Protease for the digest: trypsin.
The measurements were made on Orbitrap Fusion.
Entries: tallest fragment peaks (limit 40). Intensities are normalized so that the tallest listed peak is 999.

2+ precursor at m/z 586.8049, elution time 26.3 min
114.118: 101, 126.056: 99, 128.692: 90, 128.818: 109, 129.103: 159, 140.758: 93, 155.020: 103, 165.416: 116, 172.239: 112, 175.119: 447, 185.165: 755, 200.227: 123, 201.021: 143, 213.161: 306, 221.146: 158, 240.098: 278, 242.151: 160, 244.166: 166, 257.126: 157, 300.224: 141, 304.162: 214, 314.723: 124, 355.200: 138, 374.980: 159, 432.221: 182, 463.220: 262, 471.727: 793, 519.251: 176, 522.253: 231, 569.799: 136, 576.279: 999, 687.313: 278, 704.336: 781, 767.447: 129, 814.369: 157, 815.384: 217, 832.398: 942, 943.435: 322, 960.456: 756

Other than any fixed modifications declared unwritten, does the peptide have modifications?
No, none to report.

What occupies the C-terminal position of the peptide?
R, arginine.

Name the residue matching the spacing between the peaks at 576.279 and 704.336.
The gap amounts to 128.057; the matching residue is glutamine (Q) at residue mass 128.059.

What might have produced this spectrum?
VLQQQGSQER 99%

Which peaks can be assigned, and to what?
175.119 [y1], 185.165 [a2], 213.161 [b2], 242.151 [internal-LQ], 257.126 [internal-QQ], 304.162 [y2], 432.221 [y3], 471.727 [y8-H2O^2+], 519.251 [y4], 576.279 [y5], 687.313 [y6-NH3], 704.336 [y6], 832.398 [y7], 943.435 [y8-NH3], 960.456 [y8]

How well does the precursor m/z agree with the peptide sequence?
Calculated m/z 586.8046 implies an error of +0.6 ppm.

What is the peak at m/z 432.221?
Ion y3 is the peak at m/z 432.221: the last 3 residues (QER), charge 1+.

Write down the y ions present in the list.
y1, y2, y3, y4, y5, y6, y7 and y8.

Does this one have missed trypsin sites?
None present.